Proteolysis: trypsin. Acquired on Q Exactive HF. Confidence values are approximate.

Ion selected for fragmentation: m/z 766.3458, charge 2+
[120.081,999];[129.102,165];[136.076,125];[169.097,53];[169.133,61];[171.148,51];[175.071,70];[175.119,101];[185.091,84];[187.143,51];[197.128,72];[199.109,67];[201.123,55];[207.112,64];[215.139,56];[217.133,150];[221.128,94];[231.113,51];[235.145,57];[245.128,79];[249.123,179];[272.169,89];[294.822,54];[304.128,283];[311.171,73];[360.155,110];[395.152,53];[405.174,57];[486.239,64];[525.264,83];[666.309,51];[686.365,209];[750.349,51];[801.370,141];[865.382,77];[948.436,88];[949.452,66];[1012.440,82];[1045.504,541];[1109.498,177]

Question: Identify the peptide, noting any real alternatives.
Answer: SSFTPFDTVNNM[Oxidation]R [very strong, 99%]

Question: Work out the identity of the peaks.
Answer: 120.081 = imm F, 175.071 = b2, 175.119 = y1, 304.128 = b3-H2O, 360.155 = int PFD, 405.174 = b4-H2O, 486.239 = y4-CH4SO, 750.349 = y6, 865.382 = y7, 1012.440 = y8, 1045.504 = y9-CH4SO, 1109.498 = y9

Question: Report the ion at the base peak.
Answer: The m/z 120.081 peak is imm F, meaning the immonium ion of phenylalanine.

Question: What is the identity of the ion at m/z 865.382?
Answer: Assignment for m/z 865.382: y7, i.e. the last 7 residues (DTVNNMR), charge 1+.

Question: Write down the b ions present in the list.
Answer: b2.

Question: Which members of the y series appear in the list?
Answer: y1, y6, y7, y8 and y9.